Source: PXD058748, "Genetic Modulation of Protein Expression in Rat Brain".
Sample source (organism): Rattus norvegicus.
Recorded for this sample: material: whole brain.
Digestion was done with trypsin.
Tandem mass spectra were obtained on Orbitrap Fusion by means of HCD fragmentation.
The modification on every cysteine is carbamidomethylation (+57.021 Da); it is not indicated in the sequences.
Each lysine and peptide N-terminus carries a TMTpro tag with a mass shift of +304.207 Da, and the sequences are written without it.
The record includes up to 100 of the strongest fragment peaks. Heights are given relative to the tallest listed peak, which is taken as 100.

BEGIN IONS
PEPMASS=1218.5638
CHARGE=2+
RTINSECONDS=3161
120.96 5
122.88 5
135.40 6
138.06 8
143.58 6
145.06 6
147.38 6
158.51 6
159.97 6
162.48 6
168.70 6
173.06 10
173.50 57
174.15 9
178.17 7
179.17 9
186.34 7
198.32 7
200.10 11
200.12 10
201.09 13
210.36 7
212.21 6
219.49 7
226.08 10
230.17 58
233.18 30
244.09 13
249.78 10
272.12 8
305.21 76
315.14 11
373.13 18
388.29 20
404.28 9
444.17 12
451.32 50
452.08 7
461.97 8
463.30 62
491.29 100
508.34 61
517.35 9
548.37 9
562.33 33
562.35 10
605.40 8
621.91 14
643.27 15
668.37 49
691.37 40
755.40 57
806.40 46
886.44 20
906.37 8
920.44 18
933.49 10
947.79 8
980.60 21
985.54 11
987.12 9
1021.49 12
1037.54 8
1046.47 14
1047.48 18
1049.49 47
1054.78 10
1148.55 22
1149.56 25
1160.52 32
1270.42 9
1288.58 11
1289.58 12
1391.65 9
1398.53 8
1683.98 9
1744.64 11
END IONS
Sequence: WAEDNEVQNCMSCGK
Confidence: almost certain
Molecular formula: C88[13C]14H160N24[15N]4O34S3; Monoisotopic mass: 2435.1165 Da; Explained intensity: 59%; Precursor neutral mass: 2435.113 Da
Labelled peaks:
internal AE: 201.09
internal NE-H2O: 226.08
internal NE: 244.09
whole tag: 305.21
y1: 451.32
a1: 463.30
b1: 491.29
y2: 508.34
b2: 562.33
y3: 668.37
b3: 691.37
y4: 755.40
b4: 806.40
y5: 886.44
b5: 920.44
a6: 1021.49
y6: 1046.47
y6 13C: 1047.48
b6: 1049.49
b7: 1148.55
b7 13C: 1149.56
y7: 1160.52
y8: 1288.58
y8 13C: 1289.58